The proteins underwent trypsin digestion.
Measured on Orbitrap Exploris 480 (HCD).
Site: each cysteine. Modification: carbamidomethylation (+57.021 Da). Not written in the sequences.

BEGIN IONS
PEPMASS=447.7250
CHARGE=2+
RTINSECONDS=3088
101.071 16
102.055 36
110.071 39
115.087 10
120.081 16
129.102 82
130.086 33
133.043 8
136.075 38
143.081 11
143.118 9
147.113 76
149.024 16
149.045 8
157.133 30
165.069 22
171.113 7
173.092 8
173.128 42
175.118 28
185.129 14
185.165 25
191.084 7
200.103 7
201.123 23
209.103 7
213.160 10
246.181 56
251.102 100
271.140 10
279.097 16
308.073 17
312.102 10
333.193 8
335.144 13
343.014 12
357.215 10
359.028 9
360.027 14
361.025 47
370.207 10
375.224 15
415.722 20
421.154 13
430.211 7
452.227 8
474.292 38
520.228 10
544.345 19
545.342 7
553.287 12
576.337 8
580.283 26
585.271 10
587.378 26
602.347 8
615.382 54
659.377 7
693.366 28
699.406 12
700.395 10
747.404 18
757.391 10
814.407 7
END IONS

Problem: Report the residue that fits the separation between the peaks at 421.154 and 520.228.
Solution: The gap is 99.074, which matches valine (V), residue mass 99.068.

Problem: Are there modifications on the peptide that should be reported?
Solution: Yes, the peptide has oxidation on M1.

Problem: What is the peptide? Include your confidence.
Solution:
* M(ox)CLVEVK: 99%

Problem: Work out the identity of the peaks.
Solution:
- imm. E, 102.055
- y1-H2O, 129.102
- y1-NH3, 130.086
- imm. C(cam), 133.043
- y1, 147.113
- y2, 246.181
- b2, 308.073
- y3-H2O, 357.215
- y3, 375.224
- precursor-CH4SO++, 415.722
- b3, 421.154
- y4, 474.292
- b4, 520.228
- b5-CH4SO, 585.271
- y5, 587.378
- y6, 747.404

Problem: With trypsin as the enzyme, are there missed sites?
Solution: No missed cleavages.

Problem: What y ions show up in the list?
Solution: y1, y2, y3, y4, y5 and y6.